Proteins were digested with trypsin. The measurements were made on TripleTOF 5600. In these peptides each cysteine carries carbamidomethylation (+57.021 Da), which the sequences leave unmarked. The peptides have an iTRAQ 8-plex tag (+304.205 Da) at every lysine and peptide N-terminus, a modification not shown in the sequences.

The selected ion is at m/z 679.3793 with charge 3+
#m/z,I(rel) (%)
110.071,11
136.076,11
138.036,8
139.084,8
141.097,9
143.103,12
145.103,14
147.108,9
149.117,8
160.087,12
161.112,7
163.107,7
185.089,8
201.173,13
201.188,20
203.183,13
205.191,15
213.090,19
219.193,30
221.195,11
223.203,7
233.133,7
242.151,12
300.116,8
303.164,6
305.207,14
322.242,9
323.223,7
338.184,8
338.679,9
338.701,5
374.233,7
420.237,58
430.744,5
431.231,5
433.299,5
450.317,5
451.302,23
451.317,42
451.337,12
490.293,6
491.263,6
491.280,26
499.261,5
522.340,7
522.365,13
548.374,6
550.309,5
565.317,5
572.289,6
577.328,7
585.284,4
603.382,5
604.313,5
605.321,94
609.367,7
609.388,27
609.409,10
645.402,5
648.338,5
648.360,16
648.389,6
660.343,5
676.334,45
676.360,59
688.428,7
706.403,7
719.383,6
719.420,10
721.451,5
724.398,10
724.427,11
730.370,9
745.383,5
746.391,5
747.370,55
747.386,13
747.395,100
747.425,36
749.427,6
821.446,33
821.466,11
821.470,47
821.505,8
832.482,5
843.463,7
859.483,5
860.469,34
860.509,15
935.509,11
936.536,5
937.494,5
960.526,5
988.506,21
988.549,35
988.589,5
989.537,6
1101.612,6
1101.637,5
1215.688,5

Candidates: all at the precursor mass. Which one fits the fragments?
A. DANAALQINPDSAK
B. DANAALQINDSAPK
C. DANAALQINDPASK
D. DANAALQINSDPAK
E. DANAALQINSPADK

A, DANAALQINPDSAK. Matched b and y fragment ions: 15 for A, 13 for B, 13 for C, 13 for D and 12 for E.

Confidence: high, 99%
Peak labels:
747.40 → b5
605.32 → b3
676.36 → b4
420.24 → b1
451.32 → y1
988.55 → b7
860.47 → b6
609.39 → y3
491.28 → b2
648.36 → a4
522.37 → y2
821.47 → y5
724.43 → y4
935.51 → y6
730.37 → b5-NH3
577.33 → a3
706.40 → y4-H2O
843.46 → b6-NH3
1101.61 → b8
832.48 → a6
1215.69 → b9